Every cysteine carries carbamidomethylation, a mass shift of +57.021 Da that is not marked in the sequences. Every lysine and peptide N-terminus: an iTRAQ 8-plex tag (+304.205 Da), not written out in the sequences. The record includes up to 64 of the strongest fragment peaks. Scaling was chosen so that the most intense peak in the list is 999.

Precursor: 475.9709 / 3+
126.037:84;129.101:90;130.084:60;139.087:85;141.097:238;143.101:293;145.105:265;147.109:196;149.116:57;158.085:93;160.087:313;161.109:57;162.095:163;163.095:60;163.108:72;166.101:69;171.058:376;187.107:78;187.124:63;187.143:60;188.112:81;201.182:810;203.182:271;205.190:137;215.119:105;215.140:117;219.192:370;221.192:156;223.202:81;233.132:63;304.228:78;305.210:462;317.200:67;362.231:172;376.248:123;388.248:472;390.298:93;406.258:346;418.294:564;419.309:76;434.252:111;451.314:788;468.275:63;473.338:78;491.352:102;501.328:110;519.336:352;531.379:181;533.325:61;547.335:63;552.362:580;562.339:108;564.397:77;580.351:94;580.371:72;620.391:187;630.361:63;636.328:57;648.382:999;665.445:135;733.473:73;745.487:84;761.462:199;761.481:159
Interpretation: TLEILTK
Confidence in the match: uncertain
Competing matches: TLELITK (uncertain)
Leucine and isoleucine cannot be told apart here.
Ion assignments, taking the likeliest candidate: whole tag 305.210, b1 406.258, y1 451.314, b2-H2O 501.328, b2 519.336, y2 552.362, a3 620.391, b3 648.382, y3 665.445, a4 733.473, b4 761.462

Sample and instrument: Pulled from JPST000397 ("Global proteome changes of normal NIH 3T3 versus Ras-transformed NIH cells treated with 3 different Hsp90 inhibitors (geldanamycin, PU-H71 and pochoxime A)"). Sample source (organism): Mus musculus. The sample: material: cultured fibroblast cells; time: 24 h treatment; medium: DMEM with 10% fetal bovine serum; mixed in run: normal NIH-3T3 and Ras-transformed NIH-3T3 cells treated with vehicle (DMSO), geldanamycin, PU-H71 or pochoxime A. Digest: trypsin. Spectrometer: TripleTOF 5600.